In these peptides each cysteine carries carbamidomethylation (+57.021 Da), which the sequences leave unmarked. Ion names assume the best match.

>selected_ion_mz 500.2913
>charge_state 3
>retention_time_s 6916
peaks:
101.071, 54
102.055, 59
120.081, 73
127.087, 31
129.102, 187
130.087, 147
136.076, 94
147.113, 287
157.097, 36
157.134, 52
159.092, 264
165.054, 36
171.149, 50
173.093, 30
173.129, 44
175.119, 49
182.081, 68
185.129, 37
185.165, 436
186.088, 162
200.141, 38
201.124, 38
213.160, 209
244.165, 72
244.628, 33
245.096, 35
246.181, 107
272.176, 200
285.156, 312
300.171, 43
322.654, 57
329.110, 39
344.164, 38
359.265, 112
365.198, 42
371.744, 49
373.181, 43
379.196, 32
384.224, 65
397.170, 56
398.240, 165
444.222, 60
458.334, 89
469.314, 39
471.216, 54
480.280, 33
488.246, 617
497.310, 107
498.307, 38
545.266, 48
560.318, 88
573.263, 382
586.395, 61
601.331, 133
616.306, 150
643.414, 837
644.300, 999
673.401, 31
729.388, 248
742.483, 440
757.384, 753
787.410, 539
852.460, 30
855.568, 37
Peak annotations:
m/z 101.071: Q immonium
m/z 102.055: E immonium
m/z 129.102: y1-18
m/z 130.087: y1-17
m/z 147.113: y1
m/z 157.097: VG internal
m/z 157.134: AL-28 internal
m/z 185.129: AL internal
m/z 185.165: LV-28 internal
m/z 186.088: GQ internal
m/z 213.160: LV internal
m/z 246.181: y2
m/z 285.156: VGQ internal
m/z 322.654: b6^2
m/z 359.265: y3
m/z 371.744: y7^2
m/z 373.181: b3
m/z 379.196: b7^2
m/z 384.224: VGQV internal
m/z 398.240: LVGQ internal
m/z 444.222: b4
m/z 458.334: y4
m/z 545.266: a5
m/z 573.263: b5
m/z 586.395: y5
m/z 616.306: a6
m/z 643.414: y6
m/z 644.300: b6
m/z 729.388: a7
m/z 742.483: y7
m/z 757.384: b7
m/z 855.568: y8
Rank 1: TRDAEALVGQVLVK
Reliability: very high
Modified residues: none
Molecular formula: C65H115N19O21
Mass error: +0.4 ppm
Explained intensity: 69%
Protein: Conserved oligomeric Golgi complex subunit 2 (COG2, Q14746)
Location: 240-253
Observed mass: 1497.852 Da
Residues the ladder does not order: T1-D3

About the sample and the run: The biological source of the sample is Homo sapiens. The sample: method: Q Exactive, LC-MS/MS. Enzymatic digestion was performed using trypsin. Fragment ions were generated by HCD.